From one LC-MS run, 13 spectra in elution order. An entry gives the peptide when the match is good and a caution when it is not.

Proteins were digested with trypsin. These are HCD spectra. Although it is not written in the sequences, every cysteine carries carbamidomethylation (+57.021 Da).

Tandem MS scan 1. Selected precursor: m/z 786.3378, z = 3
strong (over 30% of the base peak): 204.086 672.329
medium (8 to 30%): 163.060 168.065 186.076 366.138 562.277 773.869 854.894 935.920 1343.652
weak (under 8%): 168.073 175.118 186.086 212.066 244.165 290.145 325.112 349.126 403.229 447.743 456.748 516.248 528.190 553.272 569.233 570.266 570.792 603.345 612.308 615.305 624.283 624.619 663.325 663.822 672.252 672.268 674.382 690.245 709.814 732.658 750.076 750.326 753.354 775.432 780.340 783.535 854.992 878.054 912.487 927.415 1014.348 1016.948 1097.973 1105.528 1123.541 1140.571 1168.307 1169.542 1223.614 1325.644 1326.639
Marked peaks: 175.118 [y1], 290.145 [y2], 403.229 [y3], 603.345 [y5], 674.382 [y6], 775.432 [y7], 912.487 [y8], 456.748 [y8^2], 447.743 [y8-H2O^2], 212.066 [b2-NH3], 349.126 [b3-NH3], 168.065 [oxonium HexNAc-2H2O], 186.076 [oxonium HexNAc-H2O], 204.086 [oxonium HexNAc], 366.138 [oxonium HexHexNAc], 516.248 [Y2^3], 528.190 [oxonium Hex2HexNAc], 570.266 [Y3^3], 570.792 [Y0^2], 624.283 [Y4^3], 672.329 [Y1^2], 773.869 [Y2^2], 854.894 [Y3^2], 935.920 [Y4^2], 1016.948 [Y5^2], 1140.571 [Y0], 1343.652 [Y1], 624.619 [Y4^3 M+1]
Peptide matches:
#1 NN(HexNAc2Hex5)HTASILDR (probable, 90%)
Mods: an N-glycan of composition HexNAc2Hex5 on N2
Precursor error: +0.2 ppm
Measured neutral mass: 2355.992 Da

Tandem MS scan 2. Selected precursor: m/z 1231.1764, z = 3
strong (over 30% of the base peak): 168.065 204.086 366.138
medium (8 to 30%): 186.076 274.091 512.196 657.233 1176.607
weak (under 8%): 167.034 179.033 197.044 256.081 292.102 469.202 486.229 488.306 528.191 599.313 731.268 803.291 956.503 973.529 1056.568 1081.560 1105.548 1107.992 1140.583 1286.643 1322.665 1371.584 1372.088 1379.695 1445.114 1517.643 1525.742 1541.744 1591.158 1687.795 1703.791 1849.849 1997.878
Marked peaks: 488.306 [y4], 486.229 [b5], 599.313 [b6], 469.202 [b5-NH3], 168.065 [oxonium HexNAc-2H2O], 186.076 [oxonium HexNAc-H2O], 204.086 [oxonium HexNAc], 274.091 [oxonium NeuAc-H2O], 292.102 [oxonium NeuAc], 366.138 [oxonium HexHexNAc], 512.196 [oxonium HexHexNAcFuc], 528.191 [oxonium Hex2HexNAc], 657.233 [oxonium HexHexNAcNeuAc], 973.529 [Y0], 1176.607 [Y1], 1322.665 [Y1+Fuc], 1379.695 [Y2], 1525.742 [Y2+Fuc], 1541.744 [Y3], 1703.791 [Y4]
Peptide matches:
#1 N(HexNAc5Hex6Fuc1NeuAc2)GTNVIVEK via the M+2 peak (probable, 90%)
Mods: an N-glycan of composition HexNAc5Hex6Fuc1NeuAc2 on N1
Measured neutral mass: 3690.507 Da (M+2 peak)

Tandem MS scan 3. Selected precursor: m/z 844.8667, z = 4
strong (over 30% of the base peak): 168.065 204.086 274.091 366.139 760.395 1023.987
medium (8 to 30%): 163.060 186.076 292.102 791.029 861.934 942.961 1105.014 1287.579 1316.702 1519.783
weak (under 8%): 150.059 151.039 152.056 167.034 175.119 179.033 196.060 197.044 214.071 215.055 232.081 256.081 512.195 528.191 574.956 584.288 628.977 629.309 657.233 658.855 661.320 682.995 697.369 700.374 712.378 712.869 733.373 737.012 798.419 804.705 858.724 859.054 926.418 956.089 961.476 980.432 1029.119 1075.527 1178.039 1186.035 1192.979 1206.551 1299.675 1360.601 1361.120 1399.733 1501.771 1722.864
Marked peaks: 175.119 [y1], 584.288 [y5], 697.369 [y6], 798.419 [y7], 961.476 [y8], 1075.527 [y9], 168.065 [oxonium HexNAc-2H2O], 186.076 [oxonium HexNAc-H2O], 204.086 [oxonium HexNAc], 274.091 [oxonium NeuAc-H2O], 292.102 [oxonium NeuAc], 366.139 [oxonium HexHexNAc], 512.195 [oxonium HexHexNAcFuc], 528.191 [oxonium Hex2HexNAc], 574.956 [Y2^3], 628.977 [Y3^3], 657.233 [oxonium HexHexNAcNeuAc], 658.855 [Y0^2], 682.995 [Y4^3], 737.012 [Y5^3], 760.395 [Y1^2], 861.934 [Y2^2], 942.961 [Y3^2], 1023.987 [Y4^2], 1105.014 [Y5^2], 1316.702 [Y0], 1519.783 [Y1], 1722.864 [Y2], 629.309 [Y3^3 M+1]
Peptide matches:
#1 KLN(HexNAc4Hex5Fuc1NeuAc1)YTLSQGHR (probable, 90%)
Mods: an N-glycan of composition HexNAc4Hex5Fuc1NeuAc1 on N3
Precursor error: +0.9 ppm
Measured neutral mass: 3375.438 Da

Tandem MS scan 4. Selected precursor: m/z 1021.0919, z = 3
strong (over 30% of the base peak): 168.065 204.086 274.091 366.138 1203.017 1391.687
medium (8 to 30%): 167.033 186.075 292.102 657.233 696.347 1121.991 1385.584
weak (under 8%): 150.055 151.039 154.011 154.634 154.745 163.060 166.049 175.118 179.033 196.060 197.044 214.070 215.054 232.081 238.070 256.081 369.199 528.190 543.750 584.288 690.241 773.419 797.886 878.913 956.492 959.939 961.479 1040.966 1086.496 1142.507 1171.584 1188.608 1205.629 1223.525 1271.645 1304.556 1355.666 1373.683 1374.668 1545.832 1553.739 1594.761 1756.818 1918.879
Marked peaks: 175.118 [y1], 369.199 [y3], 584.288 [y5], 961.479 [y8], 168.065 [oxonium HexNAc-2H2O], 186.075 [oxonium HexNAc-H2O], 204.086 [oxonium HexNAc], 274.091 [oxonium NeuAc-H2O], 292.102 [oxonium NeuAc], 366.138 [oxonium HexHexNAc], 528.190 [oxonium Hex2HexNAc], 657.233 [oxonium HexHexNAcNeuAc], 696.347 [Y1^2], 797.886 [Y2^2], 878.913 [Y3^2], 959.939 [Y4^2], 1040.966 [Y5^2], 1188.608 [Y0], 1391.687 [Y1], 1594.761 [Y2], 1756.818 [Y3], 1918.879 [Y4]
Peptide matches:
#1 LN(HexNAc3Hex6NeuAc1)YTLSQGHR (probable, 90%)
Mods: an N-glycan of composition HexNAc3Hex6NeuAc1 on N2
Precursor error: -0.4 ppm
Measured neutral mass: 3060.254 Da

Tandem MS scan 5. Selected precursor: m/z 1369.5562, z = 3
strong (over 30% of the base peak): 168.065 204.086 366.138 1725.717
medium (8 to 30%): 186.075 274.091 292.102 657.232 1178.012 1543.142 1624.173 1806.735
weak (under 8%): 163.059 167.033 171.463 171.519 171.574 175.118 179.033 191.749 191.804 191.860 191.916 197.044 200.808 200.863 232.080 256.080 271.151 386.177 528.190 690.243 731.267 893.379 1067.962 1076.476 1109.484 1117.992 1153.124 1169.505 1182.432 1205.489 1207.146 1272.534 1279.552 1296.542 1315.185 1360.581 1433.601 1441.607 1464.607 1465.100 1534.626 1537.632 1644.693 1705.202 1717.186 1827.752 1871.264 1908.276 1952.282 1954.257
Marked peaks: 175.118 [y1], 271.151 [b2], 386.177 [b3], 893.379 [b8], 1182.432 [b10], 1537.632 [b13], 168.065 [oxonium HexNAc-2H2O], 186.075 [oxonium HexNAc-H2O], 204.086 [oxonium HexNAc], 274.091 [oxonium NeuAc-H2O], 292.102 [oxonium NeuAc], 366.138 [oxonium HexHexNAc], 528.190 [oxonium Hex2HexNAc], 657.232 [oxonium HexHexNAcNeuAc], 1076.476 [Y0^2], 1178.012 [Y1^2], 1279.552 [Y2^2], 1360.581 [Y3^2], 1441.607 [Y4^2]
Peptide matches:
#1 RNDAGSYECEIQNPASAN(HexNAc5Hex4NeuAc1)R (probable, 90%)
Mods: an N-glycan of composition HexNAc5Hex4NeuAc1 on N18
Precursor error: +0.8 ppm
Measured neutral mass: 4105.647 Da

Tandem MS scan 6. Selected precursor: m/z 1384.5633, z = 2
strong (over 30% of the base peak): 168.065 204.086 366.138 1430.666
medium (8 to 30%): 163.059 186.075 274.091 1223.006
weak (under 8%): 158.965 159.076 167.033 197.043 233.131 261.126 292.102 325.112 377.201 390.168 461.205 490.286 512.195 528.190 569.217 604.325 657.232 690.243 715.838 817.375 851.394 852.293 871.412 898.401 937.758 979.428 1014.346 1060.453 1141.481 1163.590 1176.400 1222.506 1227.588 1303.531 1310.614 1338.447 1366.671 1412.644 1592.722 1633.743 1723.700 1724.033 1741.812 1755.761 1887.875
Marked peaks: 377.201 [y3], 490.286 [y4], 604.325 [y5], 261.126 [b2], 390.168 [b3], 461.205 [b4], 851.394 [b7], 233.131 [a2], 168.065 [oxonium HexNAc-2H2O], 186.075 [oxonium HexNAc-H2O], 204.086 [oxonium HexNAc], 366.138 [oxonium HexHexNAc], 528.190 [oxonium Hex2HexNAc], 715.838 [Y1^2], 817.375 [Y2^2], 898.401 [Y3^2], 979.428 [Y4^2], 1060.453 [Y5^2], 1227.588 [Y0], 1430.666 [Y1], 1633.743 [Y2]
Peptide matches:
#1 M(ox)LEAYNLTEK carrying about 1541 Da of N-glycan of unsettled composition (probable, 90%)
Measured neutral mass: 2767.112 Da

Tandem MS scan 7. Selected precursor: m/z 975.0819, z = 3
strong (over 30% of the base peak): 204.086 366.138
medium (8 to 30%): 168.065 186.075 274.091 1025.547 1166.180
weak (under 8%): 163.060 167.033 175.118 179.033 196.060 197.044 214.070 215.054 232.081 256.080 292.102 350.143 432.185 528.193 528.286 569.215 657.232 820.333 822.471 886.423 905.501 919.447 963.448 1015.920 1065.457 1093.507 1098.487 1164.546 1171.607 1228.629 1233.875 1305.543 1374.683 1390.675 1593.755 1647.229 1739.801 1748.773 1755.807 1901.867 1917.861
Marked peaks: -
Peptide matches: not identified
Measured neutral mass: 2922.224 Da

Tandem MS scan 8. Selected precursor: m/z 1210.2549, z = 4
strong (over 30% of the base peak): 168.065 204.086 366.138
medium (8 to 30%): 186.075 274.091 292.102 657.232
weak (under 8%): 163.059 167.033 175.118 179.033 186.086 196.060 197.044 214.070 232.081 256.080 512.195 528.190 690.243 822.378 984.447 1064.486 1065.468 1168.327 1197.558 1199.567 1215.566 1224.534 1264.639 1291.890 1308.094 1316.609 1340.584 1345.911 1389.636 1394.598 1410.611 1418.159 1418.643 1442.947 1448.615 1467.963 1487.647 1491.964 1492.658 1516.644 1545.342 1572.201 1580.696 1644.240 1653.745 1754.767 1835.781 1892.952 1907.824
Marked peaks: -
Peptide matches: no confident match
Measured neutral mass: 4836.990 Da

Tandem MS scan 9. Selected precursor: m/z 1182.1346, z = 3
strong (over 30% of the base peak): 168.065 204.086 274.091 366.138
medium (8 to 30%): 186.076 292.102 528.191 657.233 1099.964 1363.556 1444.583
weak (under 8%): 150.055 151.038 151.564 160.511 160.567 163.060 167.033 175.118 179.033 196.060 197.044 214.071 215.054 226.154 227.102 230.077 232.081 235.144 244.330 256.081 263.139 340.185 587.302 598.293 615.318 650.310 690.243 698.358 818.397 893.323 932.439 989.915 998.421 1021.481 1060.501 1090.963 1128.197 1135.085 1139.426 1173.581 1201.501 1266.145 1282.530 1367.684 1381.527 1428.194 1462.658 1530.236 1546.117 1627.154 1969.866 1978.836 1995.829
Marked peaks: 175.118 [y1], 615.318 [y6], 230.077 [b2], 1139.426 [b10], 1381.527 [b12], 598.293 [y6-NH3], 168.065 [oxonium HexNAc-2H2O], 186.076 [oxonium HexNAc-H2O], 204.086 [oxonium HexNAc], 274.091 [oxonium NeuAc-H2O], 292.102 [oxonium NeuAc], 366.138 [oxonium HexHexNAc], 528.191 [oxonium Hex2HexNAc], 657.233 [oxonium HexHexNAcNeuAc], 998.421 [Y0^2], 1099.964 [Y1^2], 1201.501 [Y2^2], 1282.530 [Y3^2], 1363.556 [Y4^2], 1444.583 [Y5^2], 1995.829 [Y0]
Peptide matches:
#1 NDAGSYECEIQNPASAN(HexNAc3Hex4NeuAc1)R (probable, 90%)
Mods: an N-glycan of composition HexNAc3Hex4NeuAc1 on N17
Precursor error: -0.5 ppm
Measured neutral mass: 3543.382 Da

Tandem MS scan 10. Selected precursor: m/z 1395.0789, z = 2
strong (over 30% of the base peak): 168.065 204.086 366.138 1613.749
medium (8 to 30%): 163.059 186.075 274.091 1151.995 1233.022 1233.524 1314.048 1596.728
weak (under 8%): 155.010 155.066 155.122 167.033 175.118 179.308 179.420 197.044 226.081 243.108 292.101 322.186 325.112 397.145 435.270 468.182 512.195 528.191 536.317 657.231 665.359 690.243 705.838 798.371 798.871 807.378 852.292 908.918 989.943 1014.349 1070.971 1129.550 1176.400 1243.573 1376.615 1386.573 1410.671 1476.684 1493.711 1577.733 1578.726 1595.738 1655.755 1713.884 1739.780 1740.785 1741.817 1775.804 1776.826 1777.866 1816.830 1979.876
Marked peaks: 175.118 [y1], 322.186 [y2], 435.270 [y3], 536.317 [y4], 665.359 [y5], 243.108 [b2], 226.081 [b2-NH3], 397.145 [b4-NH3], 468.182 [b5-NH3], 168.065 [oxonium HexNAc-2H2O], 186.075 [oxonium HexNAc-H2O], 204.086 [oxonium HexNAc], 366.138 [oxonium HexHexNAc], 528.191 [oxonium Hex2HexNAc], 705.838 [Y0^2], 807.378 [Y1^2], 908.918 [Y2^2], 989.943 [Y3^2], 1070.971 [Y4^2], 1151.995 [Y5^2], 1410.671 [Y0], 1613.749 [Y1], 1816.830 [Y2]
Peptide matches:
#1 QNNGAFNETLFR, glycosylated (about 1378 Da of glycan, composition uncertain) (probable, 90%)
Measured neutral mass: 2788.143 Da

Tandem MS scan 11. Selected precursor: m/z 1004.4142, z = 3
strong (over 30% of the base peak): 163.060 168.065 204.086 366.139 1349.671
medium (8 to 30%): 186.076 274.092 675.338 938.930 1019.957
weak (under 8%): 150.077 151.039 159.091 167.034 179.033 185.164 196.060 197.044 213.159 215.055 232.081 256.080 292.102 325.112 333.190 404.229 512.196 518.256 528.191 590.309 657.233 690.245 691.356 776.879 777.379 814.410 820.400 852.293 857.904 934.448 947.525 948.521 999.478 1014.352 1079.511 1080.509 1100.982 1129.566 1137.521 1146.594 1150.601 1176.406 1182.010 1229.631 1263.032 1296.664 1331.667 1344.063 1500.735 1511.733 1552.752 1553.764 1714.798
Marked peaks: 333.190 [y2], 404.229 [y3], 590.309 [y4], 691.356 [y5], 820.400 [y6], 934.448 [y7], 213.159 [b2], 814.410 [b7], 185.164 [a2], 168.065 [oxonium HexNAc-2H2O], 186.076 [oxonium HexNAc-H2O], 204.086 [oxonium HexNAc], 366.139 [oxonium HexHexNAc], 518.256 [Y2^3], 528.191 [oxonium Hex2HexNAc], 675.338 [Y1^2], 776.879 [Y2^2], 857.904 [Y3^2], 938.930 [Y4^2], 1019.957 [Y5^2], 1146.594 [Y0], 1349.671 [Y1], 1552.752 [Y2], 1714.798 [Y3], 159.091 [Imm-W], 777.379 [Y2^2 M+1], 1553.764 [Y2 M+1]
Peptide matches:
#1 VINETWAWK, glycosylated (about 1865 Da of glycan, composition uncertain) (probable, 90%)
Measured neutral mass: 3010.221 Da

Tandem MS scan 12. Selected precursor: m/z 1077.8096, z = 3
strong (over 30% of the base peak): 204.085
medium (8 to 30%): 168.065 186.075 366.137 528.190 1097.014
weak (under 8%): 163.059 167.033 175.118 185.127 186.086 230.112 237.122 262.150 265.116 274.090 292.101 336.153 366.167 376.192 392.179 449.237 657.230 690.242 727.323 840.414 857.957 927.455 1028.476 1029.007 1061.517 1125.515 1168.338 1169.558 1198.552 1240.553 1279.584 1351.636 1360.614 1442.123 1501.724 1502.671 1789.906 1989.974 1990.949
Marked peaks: 175.118 [y1], 262.150 [y2], 376.192 [y3], 265.116 [b2], 336.153 [b3], 449.237 [b4], 727.323 [b6], 840.414 [b7], 1169.558 [b10], 237.122 [a2], 168.065 [oxonium HexNAc-2H2O], 186.075 [oxonium HexNAc-H2O], 204.085 [oxonium HexNAc], 366.137 [oxonium HexHexNAc], 528.190 [oxonium Hex2HexNAc], 1097.014 [Y1^2], 1198.552 [Y2^2], 1279.584 [Y3^2], 1360.614 [Y4^2], 185.127 [internal-AI], 392.179 [internal-IYD]
Peptide matches:
#1 TYAIYDLLDTAM(ox)INNSR with an N-glycan of about 1241 Da, composition not settled (probable, 90%)
Measured neutral mass: 3230.407 Da

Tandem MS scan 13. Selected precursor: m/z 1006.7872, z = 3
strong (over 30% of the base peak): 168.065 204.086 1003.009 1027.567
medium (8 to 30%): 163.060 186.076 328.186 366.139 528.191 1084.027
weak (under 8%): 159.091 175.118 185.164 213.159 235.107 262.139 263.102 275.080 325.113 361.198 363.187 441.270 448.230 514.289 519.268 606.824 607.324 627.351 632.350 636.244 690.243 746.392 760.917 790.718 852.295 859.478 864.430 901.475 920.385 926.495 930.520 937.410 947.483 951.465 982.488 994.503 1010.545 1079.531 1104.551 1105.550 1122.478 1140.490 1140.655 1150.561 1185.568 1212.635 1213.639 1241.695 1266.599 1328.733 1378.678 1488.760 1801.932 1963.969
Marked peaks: 175.118 [y1], 361.198 [y2], 448.230 [y3], 519.268 [y4], 632.350 [y5], 746.392 [y6], 859.478 [y7], 930.520 [y8], 1027.567 [y9], 514.289 [y9^2], 1140.655 [y10], 1241.695 [y11], 1328.733 [y12], 1488.760 [y13], 263.102 [b2], 636.244 [b5], 937.410 [b8], 1010.545 [y9-NH3], 920.385 [b8-NH3], 235.107 [a2], 168.065 [oxonium HexNAc-2H2O], 186.076 [oxonium HexNAc-H2O], 204.086 [oxonium HexNAc], 366.139 [oxonium HexHexNAc], 528.191 [oxonium Hex2HexNAc], 790.718 [Y2^3], 982.488 [Y0^2], 1084.027 [Y1^2], 1185.568 [Y2^2], 1266.599 [Y3^2], 1963.969 [Y0], 275.080 [internal-NC], 159.091 [Imm-W]
Peptide matches:
#1 DFVN(HexNAc2Hex4)CSTLPALNLASWR (probable, 90%)
Mods: an N-glycan of composition HexNAc2Hex4 on N4
Precursor error: +2.5 ppm
Measured neutral mass: 3017.340 Da